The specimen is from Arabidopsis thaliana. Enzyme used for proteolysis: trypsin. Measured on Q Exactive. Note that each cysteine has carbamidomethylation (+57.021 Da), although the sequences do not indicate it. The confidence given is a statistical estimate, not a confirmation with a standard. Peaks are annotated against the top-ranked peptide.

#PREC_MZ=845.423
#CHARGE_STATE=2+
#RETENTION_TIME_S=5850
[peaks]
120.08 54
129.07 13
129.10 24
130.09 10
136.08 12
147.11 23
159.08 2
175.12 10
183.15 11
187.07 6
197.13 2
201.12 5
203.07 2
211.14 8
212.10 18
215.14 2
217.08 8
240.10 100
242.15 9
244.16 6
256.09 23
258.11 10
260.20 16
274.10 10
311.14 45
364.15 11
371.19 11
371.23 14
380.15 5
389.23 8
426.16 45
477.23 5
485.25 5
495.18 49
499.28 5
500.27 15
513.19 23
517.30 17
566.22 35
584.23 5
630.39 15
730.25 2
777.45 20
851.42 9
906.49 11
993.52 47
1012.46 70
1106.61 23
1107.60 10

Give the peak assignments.
120.08: imm(F); 129.10: y1-H2O; 130.09: y1-NH3; 147.11: y1; 159.08: int(SA); 187.07: int(AD); 201.12: int(LS); 203.07: int(DS); 212.10: a2; 217.08: int(SE); 240.10: b2; 242.15: int(LQ); 256.09: int(ADS-H2O); 258.11: int(QE); 260.20: y2; 274.10: int(ADS); 311.14: b3; 364.15: int(SEF); 371.19: int(LQE); 371.23: y3-H2O; 389.23: y3; 426.16: b4; 477.23: int(LSEF); 495.18: b5-H2O; 499.28: y4-H2O; 500.27: y4-NH3; 513.19: b5; 517.30: y4; 566.22: b6-H2O; 584.23: b6; 630.39: y5; 777.45: y6; 906.49: y7; 993.52: y8; 1106.61: y9

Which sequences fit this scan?
* (pyro)-QQADSALSEFLQEIK, probability 0.99